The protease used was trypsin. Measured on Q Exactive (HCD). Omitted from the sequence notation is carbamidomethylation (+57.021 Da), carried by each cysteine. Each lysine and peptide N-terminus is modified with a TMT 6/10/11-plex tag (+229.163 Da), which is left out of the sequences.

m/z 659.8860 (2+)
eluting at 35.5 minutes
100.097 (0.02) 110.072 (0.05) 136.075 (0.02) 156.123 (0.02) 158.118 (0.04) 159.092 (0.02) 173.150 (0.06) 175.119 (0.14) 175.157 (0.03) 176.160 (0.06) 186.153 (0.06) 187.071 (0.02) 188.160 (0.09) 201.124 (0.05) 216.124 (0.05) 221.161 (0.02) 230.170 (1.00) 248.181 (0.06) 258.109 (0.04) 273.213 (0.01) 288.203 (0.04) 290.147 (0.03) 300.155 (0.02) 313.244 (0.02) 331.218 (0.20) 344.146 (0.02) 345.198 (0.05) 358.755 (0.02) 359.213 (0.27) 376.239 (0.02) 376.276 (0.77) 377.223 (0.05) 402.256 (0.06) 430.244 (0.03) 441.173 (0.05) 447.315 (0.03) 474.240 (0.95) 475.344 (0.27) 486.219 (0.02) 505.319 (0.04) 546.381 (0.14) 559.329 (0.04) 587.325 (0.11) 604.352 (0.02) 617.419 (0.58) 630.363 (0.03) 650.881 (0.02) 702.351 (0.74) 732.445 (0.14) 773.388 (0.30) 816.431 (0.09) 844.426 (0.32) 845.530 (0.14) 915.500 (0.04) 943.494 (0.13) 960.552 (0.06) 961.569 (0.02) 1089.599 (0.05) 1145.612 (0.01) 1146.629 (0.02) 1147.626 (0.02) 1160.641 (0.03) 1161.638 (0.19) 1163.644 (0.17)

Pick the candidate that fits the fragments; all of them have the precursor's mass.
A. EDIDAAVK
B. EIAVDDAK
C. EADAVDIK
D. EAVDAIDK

Option A, EDIDAAVK.

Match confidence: high, 99%
Assignments: 187.07 [int(DA)], 230.17 [intact tag], 258.11 [int(DAA)], 300.16 [int(IDA)], 331.22 [a1], 344.15 [int(DID)], 359.21 [b1], 376.28 [y1], 474.24 [b2], 475.34 [y2], 546.38 [y3], 559.33 [a3], 587.33 [b3], 617.42 [y4], 650.88 [parent-H2O(2+)], 702.35 [b4], 732.45 [y5], 773.39 [b5], 816.43 [a6], 844.43 [b6], 845.53 [y6], 915.50 [a7], 943.49 [b7], 960.55 [y7]